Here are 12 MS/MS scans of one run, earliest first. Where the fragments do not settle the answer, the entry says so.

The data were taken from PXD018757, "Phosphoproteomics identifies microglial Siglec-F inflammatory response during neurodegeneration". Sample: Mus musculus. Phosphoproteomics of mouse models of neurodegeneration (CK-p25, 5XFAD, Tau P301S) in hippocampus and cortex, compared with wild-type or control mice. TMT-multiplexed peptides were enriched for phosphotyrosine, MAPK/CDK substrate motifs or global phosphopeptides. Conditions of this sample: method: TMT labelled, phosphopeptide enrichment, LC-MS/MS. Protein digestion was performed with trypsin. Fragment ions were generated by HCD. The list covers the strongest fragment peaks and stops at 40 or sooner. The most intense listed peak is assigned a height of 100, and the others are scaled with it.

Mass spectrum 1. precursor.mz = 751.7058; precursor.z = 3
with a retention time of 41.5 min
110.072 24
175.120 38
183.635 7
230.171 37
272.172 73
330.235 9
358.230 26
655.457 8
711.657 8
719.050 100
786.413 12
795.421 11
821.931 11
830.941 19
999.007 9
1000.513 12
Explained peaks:
- y(1), 175.12
- y(2), 272.17
- b(1), 358.23
- b(4), 786.41
- b(9)²⁺, 795.42
- b(10)²⁺, 830.94
- b(10)-H2O²⁺, 821.93
- a(1), 330.24
- parent-H3PO4³⁺, 719.05
- imm H, 110.07
- cleaved tag, 230.17
Matches:
#1 [TMT6plex]-QHYQK[TMT6plex]ETESAPGS[Phospho]PR, probable, 90%
Mods: a TMT 6/10/11-plex tag on the N-terminus, a TMT 6/10/11-plex tag on K5 and phosphorylation on S13; Chemical formula: C88[13C]8H152N25[15N]2O33P

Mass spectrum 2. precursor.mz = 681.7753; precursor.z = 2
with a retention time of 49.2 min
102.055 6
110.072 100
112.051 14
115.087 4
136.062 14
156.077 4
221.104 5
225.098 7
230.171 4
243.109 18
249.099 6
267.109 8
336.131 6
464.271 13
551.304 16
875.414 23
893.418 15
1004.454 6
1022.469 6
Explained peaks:
- y(2), 243.11
- b(2), 464.27
- b(3), 551.30
- y(2)-H2O, 225.10
- b(7)-H3PO4, 893.42
- b(8)-H3PO4, 1022.47
- internal EH-H2O, 249.10
- internal EH, 267.11
- imm E, 102.06
- imm H, 110.07
- cleaved tag, 230.17
Matches:
#1 [TMT6plex]-SFSS[Phospho]SADEHS, possible, 45%
#2 [TMT6plex]-SFSSS[Phospho]ADEHS, possible, 40%
The doubt is over which residue is modified.

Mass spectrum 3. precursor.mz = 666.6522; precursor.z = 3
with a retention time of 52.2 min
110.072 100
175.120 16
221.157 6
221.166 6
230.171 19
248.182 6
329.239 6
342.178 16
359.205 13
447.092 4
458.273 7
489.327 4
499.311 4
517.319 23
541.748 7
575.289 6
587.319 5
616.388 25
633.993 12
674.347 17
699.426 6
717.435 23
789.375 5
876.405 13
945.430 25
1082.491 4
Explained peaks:
- y(1), 175.12
- y(3), 359.21
- y(4), 458.27
- y(5), 587.32
- y(6), 674.35
- y(7), 789.38
- y(8), 876.41
- b(1), 329.24
- b(3), 517.32
- b(4), 616.39
- b(5), 717.44
- y(3)-NH3, 342.18
- y(9)-H3PO4, 945.43
- y(10)-H3PO4, 1082.49
- y(10)-H3PO4²⁺, 541.75
- b(3)-H2O, 499.31
- b(5)-H2O, 699.43
- a(3), 489.33
- parent-H3PO4³⁺, 633.99
- imm H, 110.07
- cleaved tag, 230.17
Matches:
#1 [TMT6plex]-VSTVTTHS[Phospho]SDSEVPSR, probable, 90%
#2 [TMT6plex]-VSTVTTHSS[Phospho]DSEVPSR, unlikely, 5%
The doubt is over which residue is modified.
Mods: a TMT 6/10/11-plex tag on the N-terminus and phosphorylation on S8; Chemical formula: C76[13C]4H134N22[15N]O34P

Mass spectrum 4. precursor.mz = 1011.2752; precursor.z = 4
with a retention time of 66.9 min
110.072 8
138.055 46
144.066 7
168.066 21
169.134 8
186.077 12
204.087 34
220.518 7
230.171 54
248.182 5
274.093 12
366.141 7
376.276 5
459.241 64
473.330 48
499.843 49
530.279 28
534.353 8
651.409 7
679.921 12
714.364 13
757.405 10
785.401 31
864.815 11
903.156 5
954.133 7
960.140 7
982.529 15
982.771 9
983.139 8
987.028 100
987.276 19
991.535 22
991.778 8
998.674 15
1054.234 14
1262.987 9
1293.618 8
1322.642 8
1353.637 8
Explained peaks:
- y(1), 376.28
- y(2), 473.33
- y(5), 998.67
- y(5)²⁺, 499.84
- b(3), 459.24
- b(4), 530.28
- b(6), 714.36
- b(7), 785.40
- y(6)-H3PO4²⁺, 534.35
- y(8)-H3PO4²⁺, 651.41
- y(9)-H3PO4²⁺, 679.92
- a(7), 757.41
- imm H, 110.07
- cleaved tag, 230.17
Matches:
#1 [TMT6plex]-GGDAPSAPVAADDSSK[TMT6plex]NGC[Carbamidomethyl]QLEGPHS[Phospho]PAK[TMT6plex]PK[TMT6plex], probable, 90%
Mods: a TMT 6/10/11-plex tag on the N-terminus, a TMT 6/10/11-plex tag on K16, carbamidomethylation on C19, phosphorylation on S26, a TMT 6/10/11-plex tag on K29 and a TMT 6/10/11-plex tag on K31; Chemical formula: C158[13C]16H282N43[15N]4O58PS

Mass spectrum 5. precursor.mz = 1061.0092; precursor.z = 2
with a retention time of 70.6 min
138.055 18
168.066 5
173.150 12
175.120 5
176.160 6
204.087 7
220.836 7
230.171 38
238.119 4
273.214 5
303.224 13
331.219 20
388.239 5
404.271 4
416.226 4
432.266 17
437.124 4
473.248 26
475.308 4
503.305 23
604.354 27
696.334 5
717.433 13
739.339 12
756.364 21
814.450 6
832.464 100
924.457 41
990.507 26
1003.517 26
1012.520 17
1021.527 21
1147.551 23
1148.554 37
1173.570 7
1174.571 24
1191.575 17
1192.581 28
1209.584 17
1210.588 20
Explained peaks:
- y(1), 175.12
- y(4), 416.23
- y(5), 473.25
- y(8), 756.36
- y(10), 924.46
- b(1), 331.22
- b(2), 432.27
- b(3), 503.31
- b(4), 604.35
- b(5), 717.43
- b(6), 832.46
- y(8)-NH3, 739.34
- y(13)-H3PO4, 1191.58
- b(6)-H2O, 814.45
- a(1), 303.22
- a(2), 404.27
- a(3), 475.31
- cleaved tag, 230.17
Matches:
#1 [TMT6plex]-TTATLDPTS[Phospho]PAPGEGPSGR, probable, 85%
#2 [TMT6plex]-TTATLDPT[Phospho]SPAPGEGPSGR, unlikely, 15%
The doubt is over which residue is modified.
Mods: a TMT 6/10/11-plex tag on the N-terminus and phosphorylation on S9; Chemical formula: C83[13C]4H143N23[15N]O35P

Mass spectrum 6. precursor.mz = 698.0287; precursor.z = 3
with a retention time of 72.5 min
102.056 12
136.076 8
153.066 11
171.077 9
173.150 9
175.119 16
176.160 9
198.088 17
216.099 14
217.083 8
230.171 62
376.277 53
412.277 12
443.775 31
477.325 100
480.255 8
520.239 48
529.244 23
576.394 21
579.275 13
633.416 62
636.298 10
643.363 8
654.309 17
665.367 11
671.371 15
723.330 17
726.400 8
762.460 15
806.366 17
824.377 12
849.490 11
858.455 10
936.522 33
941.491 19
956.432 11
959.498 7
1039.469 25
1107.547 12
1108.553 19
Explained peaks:
- y(1), 376.28
- y(2), 477.33
- y(3), 576.39
- y(4), 633.42
- y(5), 762.46
- y(6), 849.49
- y(7), 936.52
- b(4), 654.31
- b(7), 956.43
- b(2)-H3PO4, 412.28
- b(3)-H2O, 579.28
- b(4)-H2O, 636.30
- b(5)-H3PO4, 643.36
- b(5)-H2O, 723.33
- b(6)-H2O, 824.38
- b(7)-H3PO4, 858.46
- b(8)-H3PO4, 959.50
- b(8)-H2O, 1039.47
- parent-H3PO4³⁺, 665.37
- internal TN-H2O, 198.09
- internal TN, 216.10
- internal SE, 217.08
- imm E, 102.06
- cleaved tag, 230.17
Matches:
#1 [TMT6plex]-S[Phospho]LSGSTNTVSSEGVTK[TMT6plex], probable, 95%
Mods: a TMT 6/10/11-plex tag on the N-terminus, phosphorylation on S1 and a TMT 6/10/11-plex tag on K16; Chemical formula: C78[13C]8H149N20[15N]2O35P

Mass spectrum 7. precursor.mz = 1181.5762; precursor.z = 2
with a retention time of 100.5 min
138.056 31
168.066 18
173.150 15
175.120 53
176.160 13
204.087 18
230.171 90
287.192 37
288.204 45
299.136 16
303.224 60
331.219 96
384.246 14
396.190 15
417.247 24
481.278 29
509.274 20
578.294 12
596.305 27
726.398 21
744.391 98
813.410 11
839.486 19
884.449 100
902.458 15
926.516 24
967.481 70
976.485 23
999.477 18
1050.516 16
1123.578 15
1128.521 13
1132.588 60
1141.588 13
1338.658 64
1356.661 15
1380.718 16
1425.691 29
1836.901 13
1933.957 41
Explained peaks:
- y(1), 175.12
- y(2), 288.20
- y(3), 417.25
- y(6), 744.39
- b(1), 331.22
- b(5), 726.40
- b(6), 839.49
- b(7), 926.52
- b(11), 1380.72
- y(7)-H3PO4, 813.41
- y(8)-H3PO4, 884.45
- y(9)-H3PO4, 999.48
- y(10)-H3PO4, 1128.52
- y(12)-H3PO4, 1338.66
- y(13)-H3PO4, 1425.69
- y(17)-H3PO4, 1836.90
- y(18)-H3PO4, 1933.96
- y(18)-H3PO4²⁺, 967.48
- a(1), 303.22
- parent-H3PO4²⁺, 1132.59
- internal PSN, 299.14
- internal PPSN, 396.19
- internal PPSNL, 509.27
- internal PPSNLS, 596.31
- cleaved tag, 230.17
Matches:
#1 [TMT6plex]-TPPSNLSPIEDAS[Phospho]PTEELR, confident, 99%
Mods: a TMT 6/10/11-plex tag on the N-terminus and phosphorylation on S13; Chemical formula: C95[13C]4H162N24[15N]O39P

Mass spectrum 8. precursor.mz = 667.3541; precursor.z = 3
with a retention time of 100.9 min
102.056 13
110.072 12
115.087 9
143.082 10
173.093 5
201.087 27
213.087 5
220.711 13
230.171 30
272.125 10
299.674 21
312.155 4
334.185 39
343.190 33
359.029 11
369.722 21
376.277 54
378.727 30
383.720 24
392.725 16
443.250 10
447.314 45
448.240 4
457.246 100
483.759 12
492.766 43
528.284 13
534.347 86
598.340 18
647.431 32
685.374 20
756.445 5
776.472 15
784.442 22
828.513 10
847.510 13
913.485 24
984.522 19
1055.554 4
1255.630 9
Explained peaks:
- y(1), 376.28
- y(2), 447.31
- y(3), 534.35
- y(4), 647.43
- y(5), 776.47
- y(6), 847.51
- b(3)-H3PO4, 598.34
- b(3)-H3PO4²⁺, 299.67
- b(4)-H3PO4, 685.37
- b(4)-H3PO4²⁺, 343.19
- b(5)-H3PO4, 784.44
- b(5)-H3PO4²⁺, 392.73
- b(6)-H3PO4, 913.49
- b(6)-H3PO4²⁺, 457.25
- b(7)-H3PO4, 984.52
- b(7)-H3PO4²⁺, 492.77
- b(8)-H3PO4, 1055.55
- b(8)-H3PO4²⁺, 528.28
- b(10)-H3PO4, 1255.63
- internal AA-CO, 115.09
- internal AA, 143.08
- internal EA-CO, 173.09
- internal EA, 201.09
- internal EAA, 272.13
- imm E, 102.06
- cleaved tag, 230.17
Matches:
#1 [Acetyl]-S[Phospho]EK[TMT6plex]SVEAAAELSAK[TMT6plex], confident, 98%
Mods: acetylation on the N-terminus, phosphorylation on S1, a TMT 6/10/11-plex tag on K3 and a TMT 6/10/11-plex tag on K14; Chemical formula: C77[13C]8H145N18[15N]2O32P

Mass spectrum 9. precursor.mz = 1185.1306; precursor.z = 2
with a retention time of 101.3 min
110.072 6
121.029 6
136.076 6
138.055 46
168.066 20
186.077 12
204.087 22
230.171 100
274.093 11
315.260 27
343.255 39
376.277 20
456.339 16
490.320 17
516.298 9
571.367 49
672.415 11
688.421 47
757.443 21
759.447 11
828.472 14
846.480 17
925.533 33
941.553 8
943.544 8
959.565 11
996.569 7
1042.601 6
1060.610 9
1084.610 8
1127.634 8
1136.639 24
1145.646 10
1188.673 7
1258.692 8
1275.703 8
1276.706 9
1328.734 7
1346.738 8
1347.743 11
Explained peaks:
- y(1), 376.28
- y(2), 490.32
- y(4), 688.42
- b(1), 343.26
- b(2), 456.34
- b(3), 571.37
- b(4), 672.42
- b(5), 759.45
- b(6), 846.48
- b(7), 959.57
- b(8), 1060.61
- b(9), 1188.67
- b(10), 1275.70
- b(11), 1346.74
- y(5)-H3PO4, 757.44
- y(7)-H3PO4, 925.53
- y(8)-H3PO4, 996.57
- b(6)-H2O, 828.47
- b(7)-H2O, 941.55
- b(8)-H2O, 1042.60
- b(11)-H2O, 1328.73
- a(1), 315.26
- cleaved tag, 230.17
- b(10) 13C, 1276.71
- b(11) 13C, 1347.74
Matches:
#1 [TMT6plex]-ILDTSSLTQSAPAS[Phospho]PTNK[TMT6plex], confident, 99%
Mods: a TMT 6/10/11-plex tag on the N-terminus, phosphorylation on S14 and a TMT 6/10/11-plex tag on K18; Chemical formula: C93[13C]8H172N23[15N]2O37P

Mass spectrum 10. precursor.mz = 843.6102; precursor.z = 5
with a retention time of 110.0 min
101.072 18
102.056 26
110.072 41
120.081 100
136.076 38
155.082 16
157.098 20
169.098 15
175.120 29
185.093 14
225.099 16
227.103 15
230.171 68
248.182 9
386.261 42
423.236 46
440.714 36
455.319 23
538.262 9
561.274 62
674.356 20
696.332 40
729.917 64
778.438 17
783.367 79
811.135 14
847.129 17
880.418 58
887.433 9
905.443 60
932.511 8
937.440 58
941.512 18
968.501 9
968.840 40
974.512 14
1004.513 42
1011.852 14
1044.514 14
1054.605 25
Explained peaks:
- y(1), 175.12
- y(3), 423.24
- y(4), 538.26
- y(6), 696.33
- y(7), 783.37
- y(8), 880.42
- y(8)²⁺, 440.71
- y(9), 937.44
- b(3), 561.27
- b(4), 674.36
- b(7), 905.44
- b(8), 1004.51
- b(10)²⁺, 729.92
- b(11)²⁺, 778.44
- b(15)²⁺, 941.51
- b(17)²⁺, 1054.61
- b(7)-H2O, 887.43
- b(15)-H2O²⁺, 932.51
- internal GP, 155.08
- internal GV, 157.10
- internal PA, 169.10
- internal PS, 185.09
- internal HS, 225.10
- internal PK[TMT6plex], 455.32
- imm E, 102.06
- imm H, 110.07
- imm F, 120.08
- imm Y, 136.08
- cleaved tag, 230.17
Matches:
#1 [TMT6plex]-SEDLSSGVPK[TMT6plex]PPAASILHSHSY[Phospho]SDEFGPSGTDFTR, possible, 50%
#2 [TMT6plex]-SEDLSSGVPK[TMT6plex]PPAASILHSHSYS[Phospho]DEFGPSGTDFTR, unlikely, 15%
#3 [TMT6plex]-SEDLSSGVPK[TMT6plex]PPAASILHSHS[Phospho]YSDEFGPSGTDFTR, unlikely, 15%
#4 [TMT6plex]-SEDLSSGVPK[TMT6plex]PPAASILHS[Phospho]HSYSDEFGPSGTDFTR, unlikely, 10%
#5 other, unlikely, 10%
The doubt is over which residue is modified.

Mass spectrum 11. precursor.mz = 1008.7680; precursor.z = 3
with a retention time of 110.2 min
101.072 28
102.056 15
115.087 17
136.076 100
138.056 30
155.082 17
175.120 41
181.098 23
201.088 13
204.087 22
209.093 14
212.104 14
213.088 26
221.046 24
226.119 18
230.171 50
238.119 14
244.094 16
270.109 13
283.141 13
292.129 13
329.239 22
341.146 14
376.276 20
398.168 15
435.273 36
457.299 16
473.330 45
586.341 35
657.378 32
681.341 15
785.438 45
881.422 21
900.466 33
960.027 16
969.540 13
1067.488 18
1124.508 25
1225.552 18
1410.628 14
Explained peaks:
- y(1), 175.12
- y(3), 435.27
- y(5), 681.34
- y(7), 881.42
- y(9), 1067.49
- y(10), 1124.51
- y(11), 1225.55
- y(14), 1410.63
- b(1), 329.24
- b(2), 457.30
- b(3), 586.34
- b(4), 657.38
- b(5), 785.44
- b(6), 900.47
- internal EGG, 244.09
- imm Q, 101.07
- imm E, 102.06
- cleaved tag, 230.17
Matches:
#1 [TMT6plex]-VQEAQDS[Phospho]DSDTEGGATGGEAEMDFLR, possible, 60%
#2 [TMT6plex]-VQEAQDSDS[Phospho]DTEGGATGGEAEMDFLR, unlikely, 30%
#3 [TMT6plex]-VQEAQDSDSDT[Phospho]EGGATGGEAEMDFLR, unlikely, 10%
The doubt is over which residue is modified.

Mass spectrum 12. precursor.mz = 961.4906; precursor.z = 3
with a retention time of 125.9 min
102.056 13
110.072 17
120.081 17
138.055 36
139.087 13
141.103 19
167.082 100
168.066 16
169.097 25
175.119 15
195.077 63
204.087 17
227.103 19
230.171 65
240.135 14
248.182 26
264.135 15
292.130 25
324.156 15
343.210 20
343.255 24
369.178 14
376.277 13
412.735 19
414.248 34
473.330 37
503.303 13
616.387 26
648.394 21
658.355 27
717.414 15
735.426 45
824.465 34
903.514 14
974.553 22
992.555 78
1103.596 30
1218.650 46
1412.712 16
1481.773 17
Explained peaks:
- y(1), 175.12
- y(3), 343.21
- y(4), 414.25
- y(8), 824.47
- y(8)²⁺, 412.74
- y(10), 992.56
- y(12), 1218.65
- y(13)²⁺, 658.36
- b(1), 343.26
- b(4), 648.39
- b(5), 735.43
- b(7), 903.51
- b(8), 974.55
- b(9), 1103.60
- y(15)-H3PO4, 1481.77
- b(5)-H2O, 717.41
- internal PA-CO, 141.10
- internal PA, 169.10
- internal PE, 227.10
- internal PAA, 240.14
- internal PPE, 324.16
- internal PAAE, 369.18
- imm E, 102.06
- imm F, 120.08
- cleaved tag, 230.17
Matches:
#1 [TMT6plex]-LFGTSPAAEVTPS[Phospho]PPEPAPALEAPAR, likely, 70%
#2 [TMT6plex]-LFGTSPAAEVT[Phospho]PSPPEPAPALEAPAR, unlikely, 30%
The doubt is over which residue is modified.